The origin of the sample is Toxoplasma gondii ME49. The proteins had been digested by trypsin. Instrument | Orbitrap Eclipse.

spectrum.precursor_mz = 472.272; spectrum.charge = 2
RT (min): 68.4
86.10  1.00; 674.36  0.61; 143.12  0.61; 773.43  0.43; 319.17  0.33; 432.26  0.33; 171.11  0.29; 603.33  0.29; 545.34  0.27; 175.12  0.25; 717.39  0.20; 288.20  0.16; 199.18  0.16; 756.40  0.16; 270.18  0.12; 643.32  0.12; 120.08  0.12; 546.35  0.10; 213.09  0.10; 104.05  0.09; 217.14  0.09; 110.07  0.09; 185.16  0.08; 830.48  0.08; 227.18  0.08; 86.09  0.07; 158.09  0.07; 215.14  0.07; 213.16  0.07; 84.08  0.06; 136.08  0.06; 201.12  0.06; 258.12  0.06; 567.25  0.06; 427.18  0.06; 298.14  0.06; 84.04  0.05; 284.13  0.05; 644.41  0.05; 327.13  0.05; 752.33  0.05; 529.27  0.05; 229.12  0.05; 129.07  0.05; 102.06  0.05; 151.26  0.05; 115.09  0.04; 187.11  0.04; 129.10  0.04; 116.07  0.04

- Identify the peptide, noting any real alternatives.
  GIVAWELR, 99%

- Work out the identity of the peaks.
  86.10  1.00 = L/I immonium; 674.36  0.61 = y5; 143.12  0.61 = a2; 773.43  0.43 = y6; 319.17  0.33 = none; 432.26  0.33 = none; 171.11  0.29 = b2; 603.33  0.29 = y4; 545.34  0.27 = none; 175.12  0.25 = y1; 717.39  0.20 = none; 288.20  0.16 = y2; 199.18  0.16 = none; 756.40  0.16 = y6-NH3; 270.18  0.12 = b3; 643.32  0.12 = none; 120.08  0.12 = none; 546.35  0.10 = none; 213.09  0.10 = none; 104.05  0.09 = none; 217.14  0.09 = none; 110.07  0.09 = none; 185.16  0.08 = internal-IV-CO; 830.48  0.08 = none; 227.18  0.08 = none; 86.09  0.07 = none; 158.09  0.07 = y1-NH3; 215.14  0.07 = none; 213.16  0.07 = internal-IV; 84.08  0.06 = none; 136.08  0.06 = none; 201.12  0.06 = none; 258.12  0.06 = internal-AW; 567.25  0.06 = none; 427.18  0.06 = none; 298.14  0.06 = none; 84.04  0.05 = E-H2O immonium; 284.13  0.05 = none; 644.41  0.05 = none; 327.13  0.05 = none; 752.33  0.05 = none; 529.27  0.05 = none; 229.12  0.05 = none; 129.07  0.05 = none; 102.06  0.05 = E immonium; 151.26  0.05 = none; 115.09  0.04 = none; 187.11  0.04 = none; 129.10  0.04 = none; 116.07  0.04 = none
Another precursor seems to contribute: GGPDVDASAVILGSR, 3+, precursor 471.92. Ions: y3 319.17, b4 327.13, y4 432.26, y5 545.34, y6 644.41